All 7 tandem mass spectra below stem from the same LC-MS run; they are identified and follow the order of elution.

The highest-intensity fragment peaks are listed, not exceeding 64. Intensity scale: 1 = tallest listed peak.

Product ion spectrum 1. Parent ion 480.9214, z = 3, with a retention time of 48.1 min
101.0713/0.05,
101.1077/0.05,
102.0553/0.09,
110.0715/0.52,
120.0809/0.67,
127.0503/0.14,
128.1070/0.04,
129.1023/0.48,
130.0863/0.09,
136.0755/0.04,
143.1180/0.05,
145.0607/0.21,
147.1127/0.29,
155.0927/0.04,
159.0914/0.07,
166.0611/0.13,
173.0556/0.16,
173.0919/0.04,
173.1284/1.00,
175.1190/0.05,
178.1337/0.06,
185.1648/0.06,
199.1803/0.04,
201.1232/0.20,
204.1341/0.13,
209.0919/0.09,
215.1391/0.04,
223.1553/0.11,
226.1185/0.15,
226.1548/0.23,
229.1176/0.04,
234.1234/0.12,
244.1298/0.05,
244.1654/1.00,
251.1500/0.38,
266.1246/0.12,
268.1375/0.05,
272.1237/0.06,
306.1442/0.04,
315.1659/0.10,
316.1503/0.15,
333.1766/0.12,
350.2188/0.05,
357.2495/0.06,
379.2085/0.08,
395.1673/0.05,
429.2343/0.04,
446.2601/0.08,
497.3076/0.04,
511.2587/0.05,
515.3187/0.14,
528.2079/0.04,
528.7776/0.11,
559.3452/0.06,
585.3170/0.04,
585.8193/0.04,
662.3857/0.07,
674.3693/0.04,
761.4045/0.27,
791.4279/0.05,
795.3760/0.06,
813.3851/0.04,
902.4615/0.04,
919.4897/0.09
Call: DGVLHQEFGTLPK - 99%
Theoretical neutral mass: 1439.7409 Da
Ion assignments: 147.1127 y1, 244.1654 y2, 357.2495 y3, 515.3187 y5, 662.3857 y6, 791.4279 y7, 919.4897 y8, 528.7776 y9^2, 585.3170 y10^2, 173.0556 b2, 272.1237 b3, 129.1023 y1-H2O, 130.0863 y1-NH3, 226.1548 y2-H2O, 497.3076 y5-H2O, 902.4615 y8-NH3, 145.0607 a2, 244.1298 a3, 215.1391 int TL, 223.1553 int LH-CO, 251.1500 int LH, 266.1246 int HQ, 306.1442 int FGT, 350.2188 int VLH, 379.2085 int LHQ, 395.1673 int HQE, 101.0713 imm(Q), 101.1077 imm(K), 102.0553 imm(E), 110.0715 imm(H), 120.0809 imm(F), 585.8193 y10^2 M+1

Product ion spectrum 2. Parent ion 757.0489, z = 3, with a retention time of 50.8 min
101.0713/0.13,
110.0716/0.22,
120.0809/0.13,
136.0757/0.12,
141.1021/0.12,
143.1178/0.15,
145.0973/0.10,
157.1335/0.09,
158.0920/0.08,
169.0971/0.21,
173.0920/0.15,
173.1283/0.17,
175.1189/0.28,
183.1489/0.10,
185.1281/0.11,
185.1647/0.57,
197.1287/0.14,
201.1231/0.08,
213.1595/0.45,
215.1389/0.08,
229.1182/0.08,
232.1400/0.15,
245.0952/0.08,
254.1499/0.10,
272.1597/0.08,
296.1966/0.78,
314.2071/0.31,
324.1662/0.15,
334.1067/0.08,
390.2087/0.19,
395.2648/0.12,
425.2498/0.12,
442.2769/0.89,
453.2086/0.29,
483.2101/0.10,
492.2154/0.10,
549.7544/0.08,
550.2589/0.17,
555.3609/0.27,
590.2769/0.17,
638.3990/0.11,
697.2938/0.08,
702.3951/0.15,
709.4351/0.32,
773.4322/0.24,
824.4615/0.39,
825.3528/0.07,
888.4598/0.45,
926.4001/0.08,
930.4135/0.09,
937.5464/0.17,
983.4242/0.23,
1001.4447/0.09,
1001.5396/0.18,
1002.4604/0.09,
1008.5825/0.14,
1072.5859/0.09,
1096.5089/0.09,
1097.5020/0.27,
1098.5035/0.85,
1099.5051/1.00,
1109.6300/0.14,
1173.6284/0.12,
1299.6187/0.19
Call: SVHEPM[+15.9949]QTGITAIDAM[+15.9949]IPIGR - 99%
Theoretical neutral mass: 2268.1242 Da
Ion assignments: 175.1189 y1, 232.1400 y2, 442.2769 y4, 555.3609 y5, 702.3951 y6, 773.4322 y7, 888.4598 y8, 1001.5396 y9, 1072.5859 y10, 1173.6284 y11, 324.1662 b3, 453.2086 b4, 550.2589 b5, 697.2938 b6, 825.3528 b7, 926.4001 b8, 983.4242 b9, 492.2154 b9^2, 1096.5089 b10, 158.0920 y1-NH3, 425.2498 y4-NH3, 638.3990 y6-CH4SO, 709.4351 y7-CH4SO, 824.4615 y8-CH4SO, 937.5464 y9-CH4SO, 1008.5825 y10-CH4SO, 1109.6300 y11-CH4SO, 169.0971 b2-H2O, 483.2101 b9-H2O^2, 590.2769 b11-H2O^2, 254.1499 int TGI-H2O, 272.1597 int TGI, 334.1067 int DAM[+15.9949], 101.0713 imm(Q), 110.0716 imm(H)

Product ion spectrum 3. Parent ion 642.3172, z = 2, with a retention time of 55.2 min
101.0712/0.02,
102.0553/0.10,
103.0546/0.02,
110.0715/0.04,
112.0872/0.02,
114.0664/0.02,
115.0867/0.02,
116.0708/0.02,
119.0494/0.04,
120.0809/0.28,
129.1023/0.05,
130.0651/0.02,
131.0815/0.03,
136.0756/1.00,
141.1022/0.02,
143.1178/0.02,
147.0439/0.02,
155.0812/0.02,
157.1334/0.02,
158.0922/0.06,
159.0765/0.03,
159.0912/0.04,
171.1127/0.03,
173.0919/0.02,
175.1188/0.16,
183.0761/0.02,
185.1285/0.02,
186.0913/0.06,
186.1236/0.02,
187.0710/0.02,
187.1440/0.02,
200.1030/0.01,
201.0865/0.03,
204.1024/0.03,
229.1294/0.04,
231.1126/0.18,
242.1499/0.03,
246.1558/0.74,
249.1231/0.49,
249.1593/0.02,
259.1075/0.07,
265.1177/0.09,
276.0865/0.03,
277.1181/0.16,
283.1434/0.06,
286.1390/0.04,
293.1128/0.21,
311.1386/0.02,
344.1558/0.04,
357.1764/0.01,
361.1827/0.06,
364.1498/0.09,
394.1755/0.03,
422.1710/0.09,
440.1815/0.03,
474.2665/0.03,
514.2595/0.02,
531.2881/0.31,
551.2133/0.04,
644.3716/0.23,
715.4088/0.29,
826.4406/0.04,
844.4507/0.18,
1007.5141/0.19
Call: EFYEALGLDAR - 99%
Theoretical neutral mass: 1282.6194 Da
Species: Synechococcus elongatus
Ion assignments: 175.1188 y1, 246.1558 y2, 361.1827 y3, 474.2665 y4, 531.2881 y5, 644.3716 y6, 715.4088 y7, 844.4507 y8, 1007.5141 y9, 277.1181 b2, 440.1815 b3, 158.0922 y1-NH3, 229.1294 y2-NH3, 344.1558 y3-NH3, 514.2595 y5-NH3, 826.4406 y8-H2O, 259.1075 b2-H2O, 422.1710 b3-H2O, 551.2133 b4-H2O, 102.0553 a1, 249.1231 a2, 143.1178 int LG-CO, 157.1334 int AL-CO, 159.0765 int DA-CO, 171.1127 int LG, 173.0919 int EA-CO, 183.0761 int EA-H2O, 185.1285 int AL, 187.0710 int DA, 201.0865 int EA, 242.1499 int ALG, 265.1177 int YE-CO, 283.1434 int FY-CO, 286.1390 int GLD, 293.1128 int YE, 311.1386 int FY, 357.1764 int GLDA, 364.1498 int YEA, 112.0872 imm(R-NH3), 120.0809 imm(F), 136.0756 imm(Y)

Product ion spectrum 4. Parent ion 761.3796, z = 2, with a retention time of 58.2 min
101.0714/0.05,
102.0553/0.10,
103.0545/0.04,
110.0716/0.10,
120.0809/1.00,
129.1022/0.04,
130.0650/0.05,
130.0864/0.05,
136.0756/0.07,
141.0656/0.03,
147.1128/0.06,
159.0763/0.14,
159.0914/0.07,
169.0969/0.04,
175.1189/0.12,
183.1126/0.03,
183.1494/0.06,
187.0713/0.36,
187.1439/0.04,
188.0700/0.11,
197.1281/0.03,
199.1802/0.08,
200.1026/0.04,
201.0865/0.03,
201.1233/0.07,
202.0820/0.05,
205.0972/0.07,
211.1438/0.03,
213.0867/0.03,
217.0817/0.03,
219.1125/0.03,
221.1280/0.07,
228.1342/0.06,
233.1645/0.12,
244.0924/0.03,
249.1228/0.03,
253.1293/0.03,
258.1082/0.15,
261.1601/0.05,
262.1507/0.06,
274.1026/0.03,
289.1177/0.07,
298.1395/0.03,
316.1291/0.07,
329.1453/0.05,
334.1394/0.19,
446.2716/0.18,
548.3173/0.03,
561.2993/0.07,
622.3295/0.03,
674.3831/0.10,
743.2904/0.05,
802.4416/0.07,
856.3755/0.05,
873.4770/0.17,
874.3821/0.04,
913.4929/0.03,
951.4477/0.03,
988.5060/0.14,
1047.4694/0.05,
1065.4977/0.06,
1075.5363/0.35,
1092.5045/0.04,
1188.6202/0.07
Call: GEFLSDAQLDALSR - 99%
Theoretical neutral mass: 1520.7471 Da
Ion assignments: 175.1189 y1, 262.1507 y2, 446.2716 y4, 561.2993 y5, 674.3831 y6, 802.4416 y7, 873.4770 y8, 988.5060 y9, 1075.5363 y10, 1188.6202 y11, 187.0713 b2, 334.1394 b3, 316.1291 b3-H2O, 159.0763 a2, 183.1126 int LS-H2O, 200.1026 int AQ, 201.1233 int LS, 233.1645 int FL-CO, 261.1601 int FL, 274.1026 int SDA, 101.0714 imm(Q), 102.0553 imm(E), 120.0809 imm(F)

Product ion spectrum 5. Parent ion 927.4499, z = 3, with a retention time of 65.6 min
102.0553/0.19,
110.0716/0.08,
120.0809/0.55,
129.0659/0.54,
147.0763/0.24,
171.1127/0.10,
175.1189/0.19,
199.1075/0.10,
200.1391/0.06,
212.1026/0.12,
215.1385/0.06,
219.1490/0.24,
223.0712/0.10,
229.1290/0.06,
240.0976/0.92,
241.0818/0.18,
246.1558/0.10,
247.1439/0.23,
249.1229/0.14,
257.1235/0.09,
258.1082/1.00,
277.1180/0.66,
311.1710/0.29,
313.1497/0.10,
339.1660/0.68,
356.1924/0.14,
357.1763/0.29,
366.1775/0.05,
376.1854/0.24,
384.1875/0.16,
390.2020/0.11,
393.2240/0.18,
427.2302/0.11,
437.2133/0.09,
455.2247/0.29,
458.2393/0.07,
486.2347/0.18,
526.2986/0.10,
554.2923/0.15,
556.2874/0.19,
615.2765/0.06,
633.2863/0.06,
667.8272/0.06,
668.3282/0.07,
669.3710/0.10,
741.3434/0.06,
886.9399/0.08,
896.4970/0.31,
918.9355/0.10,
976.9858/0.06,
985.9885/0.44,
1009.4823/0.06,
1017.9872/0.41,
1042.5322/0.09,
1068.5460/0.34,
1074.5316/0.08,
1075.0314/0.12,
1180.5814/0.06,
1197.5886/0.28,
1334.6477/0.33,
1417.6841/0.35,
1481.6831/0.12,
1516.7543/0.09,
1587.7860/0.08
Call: EQVFELPTGGAAVM[+15.9949]HEGDNLLYFAR - 99%
Theoretical neutral mass: 2779.3276 Da
Ion assignments: 175.1189 y1, 246.1558 y2, 393.2240 y3, 556.2874 y4, 669.3710 y5, 896.4970 y7, 1068.5460 y9, 1197.5886 y10, 1334.6477 y11, 667.8272 y11^2, 1481.6831 y12, 741.3434 y12^2, 918.9355 y17^2, 1017.9872 y19^2, 1074.5316 y20^2, 258.1082 b2, 357.1763 b3, 633.2863 b5, 229.1290 y2-NH3, 1417.6841 y12-CH4SO, 1516.7543 y13-CH4SO, 1587.7860 y14-CH4SO, 886.9399 y17-CH4SO^2, 985.9885 y19-CH4SO^2, 1009.4823 y19-NH3^2, 1042.5322 y20-CH4SO^2, 240.0976 b2-H2O, 241.0818 b2-NH3, 339.1660 b3-H2O, 486.2347 b4-H2O, 615.2765 b5-H2O, 102.0553 a1, 129.0659 int GA, 171.1127 int AV, 199.1075 int PT, 219.1490 int VF-CO, 247.1439 int VF, 249.1229 int FE-CO, 257.1235 int GGAA, 277.1180 int FE, 313.1497 int PTGG, 376.1854 int VFE, 384.1875 int PTGGA, 390.2020 int FEL, 455.2247 int PTGGAA, 110.0716 imm(H), 120.0809 imm(F), 668.3282 y11^2 M+1, 1075.0314 y20^2 M+1

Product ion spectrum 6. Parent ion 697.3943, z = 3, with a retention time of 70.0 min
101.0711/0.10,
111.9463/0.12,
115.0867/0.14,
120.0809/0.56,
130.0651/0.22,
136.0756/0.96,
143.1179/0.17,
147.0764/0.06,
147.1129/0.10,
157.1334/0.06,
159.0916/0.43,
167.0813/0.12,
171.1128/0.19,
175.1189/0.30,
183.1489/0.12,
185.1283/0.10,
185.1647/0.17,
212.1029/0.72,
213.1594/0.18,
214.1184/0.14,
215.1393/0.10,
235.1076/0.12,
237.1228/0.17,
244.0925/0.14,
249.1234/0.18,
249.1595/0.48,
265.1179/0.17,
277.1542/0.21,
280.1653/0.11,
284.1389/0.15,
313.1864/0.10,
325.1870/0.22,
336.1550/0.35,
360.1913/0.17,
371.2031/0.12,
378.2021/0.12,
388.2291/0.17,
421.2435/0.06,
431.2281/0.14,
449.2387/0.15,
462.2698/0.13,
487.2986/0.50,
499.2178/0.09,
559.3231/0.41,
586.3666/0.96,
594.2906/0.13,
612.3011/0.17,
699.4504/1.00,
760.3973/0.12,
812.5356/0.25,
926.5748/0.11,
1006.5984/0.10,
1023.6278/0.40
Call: YITYAIVAGDPNILVVNVR - 98%
Theoretical neutral mass: 2089.1572 Da
Species: Synechococcus sp.
Ion assignments: 175.1189 y1, 388.2291 y3, 487.2986 y4, 586.3666 y5, 699.4504 y6, 812.5356 y7, 926.5748 y8, 1023.6278 y9, 277.1542 b2, 378.2021 b3, 612.3011 b5, 371.2031 y3-NH3, 1006.5984 y9-NH3, 360.1913 b3-H2O, 594.2906 b5-H2O, 249.1595 a2, 143.1179 int VA-CO, 157.1334 int AI-CO, 171.1128 int VA, 185.1283 int AI, 185.1647 int IV-CO, 212.1029 int PN, 213.1594 int IV, 214.1184 int VN, 215.1393 int IT, 235.1076 int YA, 237.1228 int TY-CO, 244.0925 int AGD, 265.1179 int TY, 313.1864 int VVN, 325.1870 int PNI, 336.1550 int TYA, 449.2387 int ITYA, 136.0756 imm(Y)

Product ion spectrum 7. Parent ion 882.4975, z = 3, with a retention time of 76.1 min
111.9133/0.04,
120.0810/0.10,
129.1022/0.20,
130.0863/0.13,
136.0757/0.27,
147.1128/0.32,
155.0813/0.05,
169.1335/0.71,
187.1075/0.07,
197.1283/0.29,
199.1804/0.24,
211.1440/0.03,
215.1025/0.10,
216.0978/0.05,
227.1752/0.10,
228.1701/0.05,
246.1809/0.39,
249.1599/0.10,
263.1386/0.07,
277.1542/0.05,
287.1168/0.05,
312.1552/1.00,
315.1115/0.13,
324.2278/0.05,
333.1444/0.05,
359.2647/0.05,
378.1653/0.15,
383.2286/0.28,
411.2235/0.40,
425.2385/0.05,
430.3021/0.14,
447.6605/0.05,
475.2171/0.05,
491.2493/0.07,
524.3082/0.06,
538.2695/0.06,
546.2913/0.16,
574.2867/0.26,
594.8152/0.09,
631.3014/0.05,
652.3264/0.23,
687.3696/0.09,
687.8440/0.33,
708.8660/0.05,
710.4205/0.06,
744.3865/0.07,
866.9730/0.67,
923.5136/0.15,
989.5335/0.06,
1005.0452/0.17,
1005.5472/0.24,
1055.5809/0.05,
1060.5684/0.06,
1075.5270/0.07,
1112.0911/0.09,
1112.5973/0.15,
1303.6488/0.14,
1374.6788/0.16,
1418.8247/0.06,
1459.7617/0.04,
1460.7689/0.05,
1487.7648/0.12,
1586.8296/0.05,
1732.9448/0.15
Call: LLPVDVYIPGC[+57.0215]PPRPEAIIDAIVK - 90%
Theoretical neutral mass: 2644.4662 Da
Species: Synechococcus elongatus
Ion assignments: 147.1128 y1, 246.1809 y2, 359.2647 y3, 430.3021 y4, 1418.8247 y13, 1732.9448 y16, 866.9730 y16^2, 923.5136 y17^2, 1005.0452 y18^2, 1112.0911 y20^2, 227.1752 b2, 324.2278 b3, 129.1022 y1-H2O, 130.0863 y1-NH3, 228.1701 y2-H2O, 199.1804 a2, 312.1552 int PVD, 315.1115 int PGC[+57.0215], 378.1653 int DVY, 411.2235 int PVDV, 425.2385 int LPVD, 491.2493 int DVYI, 524.3082 int PEAII, 574.2867 int PVDVY, 687.3696 int PVDVYI, 136.0757 imm(Y), 1005.5472 y18^2 M+1, 1112.5973 y20^2 M+1

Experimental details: Sample from Synechococcus elongatus PCC 7942 = FACHB-805. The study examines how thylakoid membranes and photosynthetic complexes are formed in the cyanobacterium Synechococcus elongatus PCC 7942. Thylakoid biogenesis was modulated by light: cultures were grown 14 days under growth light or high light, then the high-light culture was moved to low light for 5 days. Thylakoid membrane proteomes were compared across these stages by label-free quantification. The sample: strain: PCC 7942; material: isolated thylakoid membranes; genotype: wild type; medium: BG11; treatment: growth light (40 µmol photons m-2 s-1); time: 14 days. Peptides were produced with trypsin as the protease. Spectrometer: Q Exactive.